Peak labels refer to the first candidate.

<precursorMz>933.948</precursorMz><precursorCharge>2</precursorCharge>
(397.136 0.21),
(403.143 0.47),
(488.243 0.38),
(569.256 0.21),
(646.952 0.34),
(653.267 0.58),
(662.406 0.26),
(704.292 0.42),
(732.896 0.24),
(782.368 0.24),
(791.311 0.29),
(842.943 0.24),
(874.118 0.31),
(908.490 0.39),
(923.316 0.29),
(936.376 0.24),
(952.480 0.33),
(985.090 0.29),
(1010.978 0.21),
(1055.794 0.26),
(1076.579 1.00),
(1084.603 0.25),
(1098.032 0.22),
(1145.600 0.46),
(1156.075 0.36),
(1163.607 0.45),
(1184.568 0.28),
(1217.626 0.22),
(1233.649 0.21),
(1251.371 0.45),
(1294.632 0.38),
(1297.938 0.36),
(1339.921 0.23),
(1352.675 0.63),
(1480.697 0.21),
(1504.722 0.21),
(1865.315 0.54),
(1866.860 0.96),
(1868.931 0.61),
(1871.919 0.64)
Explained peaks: y8 at 1076.579 | y9 +S at 1163.607 | y10 +M at 1294.632 | b4 at 403.143 | b7 +IGM at 704.292 | b8 +S at 791.311 | y9-H2O at 1145.600
Sequence: SDAEIGMSPWQVMLFR
Reliability: likely

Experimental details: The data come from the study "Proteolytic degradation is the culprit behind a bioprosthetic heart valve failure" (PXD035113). The sample under study is from Homo sapiens. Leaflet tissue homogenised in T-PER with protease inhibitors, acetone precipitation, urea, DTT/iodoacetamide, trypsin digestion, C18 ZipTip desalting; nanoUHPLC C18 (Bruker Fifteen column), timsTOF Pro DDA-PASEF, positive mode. Proteins were cut into peptides with trypsin.